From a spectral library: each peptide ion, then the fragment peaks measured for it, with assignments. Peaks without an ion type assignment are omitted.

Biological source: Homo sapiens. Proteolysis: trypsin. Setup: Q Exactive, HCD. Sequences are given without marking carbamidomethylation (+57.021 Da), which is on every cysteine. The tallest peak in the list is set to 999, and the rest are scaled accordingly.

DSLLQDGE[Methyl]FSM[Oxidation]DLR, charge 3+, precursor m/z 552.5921
1099.4730 170 = y9
1035.4768 174 = y9-CH4SO
984.4372 109 = y8
920.4484 117 = y8-CH4SO
784.3665 619 = y6
729.3417 95 = b7
720.3690 459 = y6-CH4SO
637.2972 999 = y5
605.2622 89 = y10-H2O++
573.3007 481 = y5-CH4SO
550.2655 310 = y4
486.2693 126 = y4-CH4SO
429.2383 129 = b4
403.2308 263 = y3
392.6840 105 = y6++
357.1771 77 = int. LQD
319.1530 88 = y5++
316.1510 316 = b3
316.1147 80 = int. DGE[Methyl]
298.1405 500 = b3-H2O
288.2033 793 = y2
287.1531 81 = y5-CH4SO++
244.0931 119 = int. QD
242.1494 118 = int. LQ
227.1757 109 = int. LL
203.0664 155 = b2
201.1239 162 = int. SL
199.1808 199 = int. LL-CO
Conf.: 0.90

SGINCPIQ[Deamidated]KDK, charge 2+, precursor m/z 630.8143
1003.4896 552 = y8
986.4736 276 = y8-NH3
889.4391 481 = y7
729.4161 999 = y6
622.3072 133 = precursor-NH3++
558.7918 133 = y9++
532.2182 128 = b5
519.2801 195 = y4
502.2535 173 = y8++
390.2365 189 = y3
262.1398 186 = y2
258.1447 473 = b3
240.1343 269 = b3-H2O
Conf.: 0.99